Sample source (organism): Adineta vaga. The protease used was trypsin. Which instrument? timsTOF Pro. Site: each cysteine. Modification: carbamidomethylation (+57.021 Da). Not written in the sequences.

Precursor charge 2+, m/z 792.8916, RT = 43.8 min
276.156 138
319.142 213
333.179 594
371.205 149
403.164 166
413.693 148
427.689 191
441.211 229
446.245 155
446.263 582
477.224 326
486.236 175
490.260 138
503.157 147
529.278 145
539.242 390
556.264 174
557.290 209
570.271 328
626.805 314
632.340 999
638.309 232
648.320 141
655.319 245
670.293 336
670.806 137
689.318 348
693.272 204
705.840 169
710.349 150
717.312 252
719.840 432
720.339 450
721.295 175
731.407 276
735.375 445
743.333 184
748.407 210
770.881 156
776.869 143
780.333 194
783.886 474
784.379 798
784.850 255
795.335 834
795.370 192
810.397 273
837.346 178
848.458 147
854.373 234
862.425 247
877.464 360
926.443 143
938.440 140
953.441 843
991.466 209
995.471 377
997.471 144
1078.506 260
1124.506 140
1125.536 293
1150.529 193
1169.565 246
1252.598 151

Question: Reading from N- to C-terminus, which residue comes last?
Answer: K = lysine.

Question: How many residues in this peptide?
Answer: 12 residues long.

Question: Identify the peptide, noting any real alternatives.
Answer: DRVWCHVWIGEK - very high

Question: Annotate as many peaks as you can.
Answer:
m/z 276.156: y2
m/z 333.179: y3
m/z 371.205: b3
m/z 427.689: b6^2
m/z 446.263: y4
m/z 477.224: b7^2
m/z 486.236: WIGE internal
m/z 557.290: b4
m/z 570.271: b8^2
m/z 626.805: b9^2
m/z 632.340: y5
m/z 648.320: y10-H2O^2
m/z 655.319: b10^2
m/z 689.318: a5
m/z 717.312: b5
m/z 719.840: b11^2
m/z 720.339: b11^2 M+1
m/z 731.407: y6
m/z 735.375: y11^2
m/z 783.886: parent-H2O^2
m/z 784.379: parent-NH3^2
m/z 837.346: b6-NH3
m/z 854.373: b6
m/z 953.441: b7
m/z 1252.598: b9
Another precursor seems to contribute: VSCLEGQTAVFGCR/2 at m/z 792.37, with y4 539.242, y5 638.309, y7 810.397, y9 995.471